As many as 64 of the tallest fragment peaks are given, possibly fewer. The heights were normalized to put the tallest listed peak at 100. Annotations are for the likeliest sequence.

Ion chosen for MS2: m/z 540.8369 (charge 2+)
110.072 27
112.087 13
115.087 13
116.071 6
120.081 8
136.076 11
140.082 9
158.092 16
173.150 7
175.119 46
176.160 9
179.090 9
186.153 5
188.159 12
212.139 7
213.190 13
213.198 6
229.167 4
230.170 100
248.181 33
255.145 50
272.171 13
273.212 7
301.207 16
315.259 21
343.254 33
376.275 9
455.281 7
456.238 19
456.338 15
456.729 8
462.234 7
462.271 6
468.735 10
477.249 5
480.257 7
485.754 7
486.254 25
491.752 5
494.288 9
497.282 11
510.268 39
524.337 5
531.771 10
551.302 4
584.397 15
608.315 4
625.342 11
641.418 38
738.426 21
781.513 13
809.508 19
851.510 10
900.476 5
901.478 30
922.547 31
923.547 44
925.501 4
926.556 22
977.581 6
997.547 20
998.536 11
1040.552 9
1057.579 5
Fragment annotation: 175.119 = y1 +R, 272.171 = y2 +P, 738.426 = y8, 343.254 = b1 +[+229.1629]-L, 809.508 = b7, 158.092 = y1-NH3, 255.145 = y2-NH3, 315.259 = a1, 781.513 = a7, 112.087 = imm. R-NH3, 230.170 = whole tag
First choice: [+229.1629]-LPGAGALPR
Match probability: 55%
Alternatives: [+229.1629]-LPQQLPR (prob. 35%); [+229.1629]-LLAGPAPGR (prob. 10%)
More than one peptide fits the precursor and some of the fragments.
Observed mass: 1079.659 Da

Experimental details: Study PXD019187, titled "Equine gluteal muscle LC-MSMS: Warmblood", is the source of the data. Species: Equus caballus. The sample: strain: Warmblood; material: gluteus medius muscle; mixed groups: myofibrillar myopathy and control horses in one TMT10 set; extract: RIPA buffer protein extract, tryptic peptides. Protease: trypsin. Spectra were acquired on Q Exactive HF.